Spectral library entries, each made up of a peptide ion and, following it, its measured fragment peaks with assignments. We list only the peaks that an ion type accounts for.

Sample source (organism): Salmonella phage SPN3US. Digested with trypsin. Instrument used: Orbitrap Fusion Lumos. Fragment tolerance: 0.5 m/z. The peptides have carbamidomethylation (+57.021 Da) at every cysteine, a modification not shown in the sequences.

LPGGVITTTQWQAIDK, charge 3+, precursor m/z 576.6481
```
129.17 <42> = y1-H2O
147.22 <40> = y1
159.15 <76> = Imm-W
183.21 <24> = a2
244.19 <18> = y2-H2O
262.22 <67> = y2
268.24 <44> = b3
361.41 <21> = b8-H2O^2+
375.37 <46> = y3
424.34 <81> = b5
425.34 <29> = b5 M+1
446.30 <61> = y4
447.30 <20> = y4 M+1
509.37 <18> = a6
537.44 <46> = b6
538.39 <20> = b6 M+1
574.35 <40> = y5
620.42 <34> = b7-H2O
621.44 <17> = b7-H2O M+1
638.41 <20> = b7
721.46 <29> = b8-H2O
760.44 <100> = y6
761.42 <46> = y6 M+1
871.48 <22> = y7-NH3
888.54 <26> = y7
```
ID confidence: confident

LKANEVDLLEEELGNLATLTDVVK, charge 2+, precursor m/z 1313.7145
```
129.05 <54> = y1-H2O
147.20 <36> = y1
242.20 <41> = b2
246.17 <48> = y2
313.23 <25> = b3
327.23 <18> = y3-H2O
345.23 <59> = y3
427.30 <32> = b4
460.33 <51> = y4
539.29 <29> = b5-NH3
543.25 <21> = y5-H2O
556.27 <42> = b5
561.34 <68> = y5
562.29 <26> = y5 M+1
627.34 <31> = a6
638.37 <19> = b6-NH3
655.31 <89> = b6
656.28 <41> = b6 M+1
674.32 <57> = y6
675.34 <21> = y6 M+1
770.38 <100> = b7
771.36 <43> = b7 M+1
775.47 <71> = y7
776.50 <28> = y7 M+1
846.43 <64> = y8
847.50 <25> = y8 M+1
883.42 <62> = b8
884.43 <40> = b8 M+1
959.54 <39> = y9
996.50 <48> = b9
1073.55 <18> = y10
1125.52 <36> = b10
1126.47 <17> = b10 M+1
1130.54 <77> = y11
1243.69 <25> = y12
1244.71 <19> = y12 M+1
1372.64 <19> = y13
```
ID confidence: confident